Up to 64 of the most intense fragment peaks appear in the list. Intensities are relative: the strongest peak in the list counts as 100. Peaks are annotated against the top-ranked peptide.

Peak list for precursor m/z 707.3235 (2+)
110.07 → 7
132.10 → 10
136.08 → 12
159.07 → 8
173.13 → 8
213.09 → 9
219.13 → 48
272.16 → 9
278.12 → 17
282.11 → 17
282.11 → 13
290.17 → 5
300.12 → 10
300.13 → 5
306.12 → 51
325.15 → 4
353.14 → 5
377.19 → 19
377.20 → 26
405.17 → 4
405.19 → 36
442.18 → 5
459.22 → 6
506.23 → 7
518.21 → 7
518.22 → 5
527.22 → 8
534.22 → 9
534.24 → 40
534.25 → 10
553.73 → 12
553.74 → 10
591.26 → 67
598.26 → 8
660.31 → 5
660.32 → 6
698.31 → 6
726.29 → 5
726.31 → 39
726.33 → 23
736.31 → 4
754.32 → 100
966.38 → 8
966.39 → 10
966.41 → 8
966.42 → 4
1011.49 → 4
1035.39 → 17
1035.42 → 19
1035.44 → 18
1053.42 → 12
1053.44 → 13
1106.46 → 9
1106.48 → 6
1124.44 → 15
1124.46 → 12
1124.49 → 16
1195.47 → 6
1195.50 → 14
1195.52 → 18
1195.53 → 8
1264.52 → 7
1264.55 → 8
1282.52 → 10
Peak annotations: 132.10 is y1+, 219.13 is y2+, 290.17 is y3+, 660.32 is y7+, 306.12 is b3+, 405.19 is b4+, 534.24 is b5+, 591.26 is b6+, 754.32 is b7+, 966.39 is b9+, 1053.42 is b10+, 527.22 is b10++, 1124.46 is b11+, 1195.50 is b12+, 598.26 is b12++, 1282.52 is b13+, 272.16 is y3-H2O+, 736.31 is b7-H2O+, 1035.42 is b10-H2O+, 518.21 is b10-H2O++, 1106.46 is b11-H2O+, 553.73 is b11-H2O++, 1264.52 is b13-H2O+, 278.12 is a3+, 377.19 is a4+, 506.23 is a5+, 726.31 is a7+, 698.31 is precursor-H2O++, 159.07 is int(SA), 213.09 is int(PD), 282.11 is int(PDS-H2O), 300.12 is int(PDS), 110.07 is immonium H, 136.08 is immonium Y
Sequence: [Gln->pyro-Glu]-QGHVEGYPDSAASL
Confidence: confident
Also possible: none found
Modified residues: cyclisation to pyroglutamate on the N-terminus
Molecular formula: C61H88N16O23
Theoretical neutral mass: 1412.6208 Da
Error: +8.2 ppm
Bonds covered: 10 of 13
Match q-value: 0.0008
From protein: Disintegrin and metalloproteinase domain-containing protein 8 (ADAM8, P78325)
Location: 108-121
Residues the ladder does not order: Q1-H3, P8-D9

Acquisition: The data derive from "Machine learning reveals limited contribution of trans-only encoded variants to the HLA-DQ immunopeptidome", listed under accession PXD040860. The analysed material came from Homo sapiens. The sample: run type: fraction series; strain: IHW09061; material: HLA-homozygous B lymphoblastoid cells; medium: RPMI with 15% fetal bovine serum and sodium pyruvate; extract: HLA-DQ-bound peptides (SPVL3 antibody affinity eluate); fraction: RP-HPLC fraction 21. The peptides under study were measured in the absence of a protease digestion step. Note that the instrument was TripleTOF 5600.